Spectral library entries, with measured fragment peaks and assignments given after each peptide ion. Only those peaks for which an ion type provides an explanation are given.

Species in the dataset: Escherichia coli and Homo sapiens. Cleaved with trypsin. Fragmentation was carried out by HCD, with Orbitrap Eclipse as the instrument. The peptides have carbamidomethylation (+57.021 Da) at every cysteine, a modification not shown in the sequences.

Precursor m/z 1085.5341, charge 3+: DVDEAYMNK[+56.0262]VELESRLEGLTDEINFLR
136.076  105 [imm. Y],
175.119  174 [y1],
187.107  565 [a2],
215.103  282 [b2],
316.114  445 [int. DEA],
330.129  338 [b3],
459.172  217 [b4],
530.209  269 [b5],
662.398  112 [y5],
693.272  145 [b6],
791.440  329 [y6],
831.943  233 [y14++],
832.445  315 [y14++ iso1],
896.466  125 [y15++],
896.966  221 [y15++ iso1],
953.007  152 [y16++],
953.507  281 [y16++ iso1],
1017.527  333 [y17++],
1018.029  506 [y17++ iso1],
1067.062  249 [y18++],
1067.563  574 [y18++ iso1],
1159.120  156 [y19++],
1159.623  360 [y19++ iso1],
1177.619  228 [y10],
1216.144  380 [y20++],
1216.644  999 [y20++ iso1],
1281.662  368 [y21++],
1363.194  293 [y22++]
Certainty: highly likely